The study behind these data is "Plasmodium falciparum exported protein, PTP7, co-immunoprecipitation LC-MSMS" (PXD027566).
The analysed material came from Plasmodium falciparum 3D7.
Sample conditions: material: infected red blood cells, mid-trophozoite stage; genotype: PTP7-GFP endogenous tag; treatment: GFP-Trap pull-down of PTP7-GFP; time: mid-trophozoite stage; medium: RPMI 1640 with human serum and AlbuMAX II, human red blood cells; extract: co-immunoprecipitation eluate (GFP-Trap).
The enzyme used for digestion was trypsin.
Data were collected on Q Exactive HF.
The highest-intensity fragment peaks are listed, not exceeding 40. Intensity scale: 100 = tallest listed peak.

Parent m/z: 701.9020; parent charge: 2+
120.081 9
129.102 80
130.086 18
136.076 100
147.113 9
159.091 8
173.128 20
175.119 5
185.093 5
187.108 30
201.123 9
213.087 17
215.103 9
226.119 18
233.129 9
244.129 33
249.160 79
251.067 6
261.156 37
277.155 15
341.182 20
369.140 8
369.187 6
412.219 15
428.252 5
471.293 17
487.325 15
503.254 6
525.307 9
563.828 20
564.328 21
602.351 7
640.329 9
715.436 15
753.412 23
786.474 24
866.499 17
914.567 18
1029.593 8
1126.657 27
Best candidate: YLPDKAIDLLNK (very strong, 99%)
PTMs: none
Formula: C65H107N15O19
Theoretical neutral mass: 1401.7868 Da
Share of listed intensity explained: 75%
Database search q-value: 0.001
Source protein: Heat shock protein 101 (PF3D7_1116800, Q8IIJ8)
Location: 414-425
What each peak is: 147.113 y1 | 261.156 y2 | 487.325 y4 | 602.351 y5 | 715.436 y6 | 786.474 y7 | 914.567 y8 | 1029.593 y9 | 1126.657 y10 | 563.828 y10++ | 277.155 b2 | 129.102 y1-H2O | 130.086 y1-NH3 | 244.129 y2-NH3 | 249.160 a2 | 185.093 internal-PD-CO | 213.087 internal-PD | 341.182 internal-PDK | 412.219 internal-PDKA | 428.252 internal-DKAI | 525.307 internal-PDKAI | 640.329 internal-PDKAID | 136.076 imm Y | 564.328 y10++ isotope